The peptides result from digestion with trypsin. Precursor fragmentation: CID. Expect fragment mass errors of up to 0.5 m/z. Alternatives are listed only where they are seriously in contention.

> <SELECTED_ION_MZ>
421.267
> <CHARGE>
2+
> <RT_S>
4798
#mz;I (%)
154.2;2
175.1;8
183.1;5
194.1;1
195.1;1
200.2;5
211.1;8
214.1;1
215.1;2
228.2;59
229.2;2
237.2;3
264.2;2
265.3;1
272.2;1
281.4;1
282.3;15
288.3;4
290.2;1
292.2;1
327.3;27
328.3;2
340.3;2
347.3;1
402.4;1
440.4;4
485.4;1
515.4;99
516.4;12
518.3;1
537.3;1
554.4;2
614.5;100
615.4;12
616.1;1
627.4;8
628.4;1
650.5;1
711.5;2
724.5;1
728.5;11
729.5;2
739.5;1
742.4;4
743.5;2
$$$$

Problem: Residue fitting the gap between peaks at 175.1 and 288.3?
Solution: The interval measures 113.2 and matches leucine or isoleucine (L/I), residue mass 113.1.

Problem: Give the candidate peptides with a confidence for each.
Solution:
1. LNVINIR [very high, 99%]

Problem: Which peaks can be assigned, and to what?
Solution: [(614.5, "y5"), (515.4, "y4"), (228.2, "b2"), (327.3, "b3"), (615.4, "y5 iso1"), (516.4, "y4 iso1"), (728.5, "y6"), (211.1, "b2-NH3"), (175.1, "y1"), (200.2, "a2"), (288.3, "y2"), (440.4, "b4"), (729.5, "y6 iso1")]

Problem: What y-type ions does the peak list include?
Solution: y1, y2, y4, y5 and y6.

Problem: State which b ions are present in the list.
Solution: b2, b3 and b4.

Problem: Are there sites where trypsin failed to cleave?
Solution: No site was missed.